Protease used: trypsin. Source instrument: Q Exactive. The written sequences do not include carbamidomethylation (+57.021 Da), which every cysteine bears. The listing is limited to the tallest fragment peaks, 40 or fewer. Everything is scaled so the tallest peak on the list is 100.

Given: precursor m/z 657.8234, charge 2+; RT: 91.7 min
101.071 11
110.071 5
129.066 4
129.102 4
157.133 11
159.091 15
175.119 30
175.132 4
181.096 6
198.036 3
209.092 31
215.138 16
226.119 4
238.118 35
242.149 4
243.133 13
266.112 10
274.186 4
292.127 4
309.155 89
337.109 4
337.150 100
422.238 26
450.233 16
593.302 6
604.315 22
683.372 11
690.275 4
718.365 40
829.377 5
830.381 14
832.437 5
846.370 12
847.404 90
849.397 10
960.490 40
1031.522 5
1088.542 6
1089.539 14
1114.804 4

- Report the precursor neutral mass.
  (m/z − 1.00728) × 2 = 1313.632 Da.

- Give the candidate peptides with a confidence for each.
  1. EPGAIENGSWVR [confident]

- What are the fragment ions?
  y1+ 175.12
y2+ 274.19
y5+ 604.32
y6+ 718.37
y7+ 847.40
y8+ 960.49
y9+ 1031.52
y10+ 1088.54
y11++ 593.30
y7-NH3+ 830.38
b2-H2O+ 209.09
b3-H2O+ 266.11
b4-H2O+ 337.15
b5-H2O+ 450.23
internal-GA-CO 101.07
internal-GA 129.07
internal-IE-CO 215.14
internal-PGA 226.12
internal-GAI 242.15
internal-IE 243.13
immonium W 159.09

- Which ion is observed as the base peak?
  You are looking at b4-H2O+ at m/z 337.150, which corresponds to the first 4 residues (EPGA), charge 1+ after loss of water.

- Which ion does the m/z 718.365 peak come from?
  Peak at m/z 718.365, assigned y6+: the last 6 residues (NGSWVR), charge 1+.